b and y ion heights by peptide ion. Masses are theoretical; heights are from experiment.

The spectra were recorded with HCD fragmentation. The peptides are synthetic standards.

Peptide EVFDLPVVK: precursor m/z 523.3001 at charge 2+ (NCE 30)
147.113 24 y1
229.118 25 b2
246.181 18 y2
345.250 2 y3
376.187 6 b3
409.245 25 y7++
442.302 81 y4
555.386 66 y5
670.413 85 y6
817.482 100 y7
916.550 1 y8

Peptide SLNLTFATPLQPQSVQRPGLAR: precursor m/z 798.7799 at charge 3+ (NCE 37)
175.119 28 y1
201.123 41 b2
315.166 51 b3
428.250 7 b4
513.314 27 y5
529.298 6 b5
604.847 33 y11++
668.876 9 y12++
725.418 5 y13++
773.944 100 y14++
824.468 50 y15++
859.987 66 y16++
933.521 72 y17++
984.045 70 y18++
1018.550 3 b19++
1040.587 13 y19++
1097.608 9 y20++
1208.686 16 y11
1336.744 3 y12
1546.881 4 y14

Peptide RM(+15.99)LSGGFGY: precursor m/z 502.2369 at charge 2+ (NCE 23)
182.081 71 y1
239.103 87 y2
304.144 1 b2
309.655 2 b6++
383.189 7 b7++
386.171 9 y3
411.700 16 b8++
417.228 7 b3
443.193 2 y4
500.214 3 y5
504.260 7 b4
561.281 6 b5
587.246 3 y6
618.303 26 b6
700.330 1 y7
765.371 100 b7
822.393 86 b8

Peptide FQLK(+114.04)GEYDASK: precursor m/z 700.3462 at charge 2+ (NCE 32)
147.113 23 y1
234.145 22 y2
276.134 90 b2
305.182 21 y3
389.218 12 b3
420.209 15 y4
506.241 6 y8++
562.783 16 y9++
583.272 23 y5
712.315 7 y6
769.336 100 y7
1011.474 61 y8
1095.510 3 b8
1124.558 65 y9
1252.617 3 y10

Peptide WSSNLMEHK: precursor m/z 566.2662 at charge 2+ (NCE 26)
147.113 11 y1
274.119 33 b2
284.172 20 y2
361.151 2 b3
413.214 11 y3
429.711 15 y7++
473.227 18 y8++
475.194 3 b4
544.255 31 y4
588.278 5 b5
657.339 13 y5
719.318 3 b6
771.382 17 y6
848.361 3 b7
858.414 100 y7
945.446 82 y8
985.420 7 b8

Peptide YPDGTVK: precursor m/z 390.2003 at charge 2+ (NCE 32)
147.113 24 y1
246.181 13 y2
261.123 3 b2
308.669 69 y6++
347.229 5 y3
404.250 36 y4
519.277 58 y5
534.219 1 b5
616.330 100 y6

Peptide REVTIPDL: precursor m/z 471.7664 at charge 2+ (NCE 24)
132.102 7 y1
247.129 2 y2
344.182 70 y3
348.706 1 b6++
486.267 5 b4
599.351 100 b5
811.431 19 b7

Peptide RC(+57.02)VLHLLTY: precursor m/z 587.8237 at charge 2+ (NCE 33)
182.081 4 y1
283.129 10 y2
333.679 100 b5++
390.221 51 b6++
416.207 2 b3
446.763 13 b7++
497.287 4 b8++
529.292 23 b4
666.350 38 b5
779.435 11 b6
892.519 4 b7

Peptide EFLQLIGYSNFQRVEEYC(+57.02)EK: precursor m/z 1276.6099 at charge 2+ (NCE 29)
147.113 8 y1
276.155 9 y2
277.118 40 b2
390.202 26 b3
436.186 52 y3
518.261 63 b4
599.249 58 y4
631.345 82 b5
728.292 35 y5
744.429 31 b6
801.451 12 b7
857.335 18 y6
904.899 23 y14++
956.403 14 y7
961.441 26 y15++
964.514 6 b8
1017.983 23 y16++
1082.012 43 y17++
1112.504 14 y8
1138.554 45 y18++
1139.036 31 b18++
1203.557 6 b19++
1212.089 15 y19++
1240.563 11 y9
1387.631 15 y10
1501.674 14 y11
1588.706 43 y12
1596.817 11 b13
1695.885 6 b14
1751.769 23 y13
1808.791 100 y14
1824.928 9 b15
1921.875 37 y15
1953.970 14 b16

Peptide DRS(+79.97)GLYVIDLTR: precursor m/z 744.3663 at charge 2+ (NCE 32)
175.119 41 y1
272.135 18 b2
276.167 7 y2
389.251 87 y3
439.134 17 b3
504.278 17 y4
609.239 16 b5
617.362 22 y5
657.310 3 b11++
686.853 100 y11++
716.430 21 y6
772.303 10 b6
871.371 12 b7
879.493 34 y7
984.455 11 b8
992.578 9 y8
1049.599 39 y9
1099.482 28 b9
1212.566 5 b10
1216.597 7 y10

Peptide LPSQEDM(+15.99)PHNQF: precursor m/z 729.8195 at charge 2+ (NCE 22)
211.144 10 b2
294.145 5 y2
298.176 7 b3
408.188 6 y3
426.235 8 b4
555.277 8 b5
583.251 17 b10++
624.751 19 y10++
642.299 28 y5
647.280 69 b11++
670.304 13 b6
673.278 100 y11++
789.335 15 y6
817.340 14 b7
904.362 12 y7
1033.404 13 y8
1051.451 15 b9
1165.494 4 b10
1248.495 19 y10

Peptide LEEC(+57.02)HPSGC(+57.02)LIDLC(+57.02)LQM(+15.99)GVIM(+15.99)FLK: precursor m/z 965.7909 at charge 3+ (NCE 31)
147.113 39 y1
243.134 24 b2
260.197 22 y2
372.177 4 b3
407.265 41 y3
535.705 36 b9++
549.788 7 y9++
554.301 59 y4
592.247 27 b10++
606.330 7 y10++
648.789 17 b11++
667.385 66 y5
669.266 45 b5
706.303 100 b12++
762.845 19 b13++
766.453 6 y6
823.475 84 y7
842.860 17 b14++
853.351 5 b7
910.372 8 b8
970.510 68 y8
1070.403 51 b9
1098.569 45 y9
1183.487 74 b10
1211.653 31 y10
1296.571 44 b11
1371.683 25 y11
1411.598 68 b12
1524.682 39 b13
1599.794 5 y13
1684.713 15 b14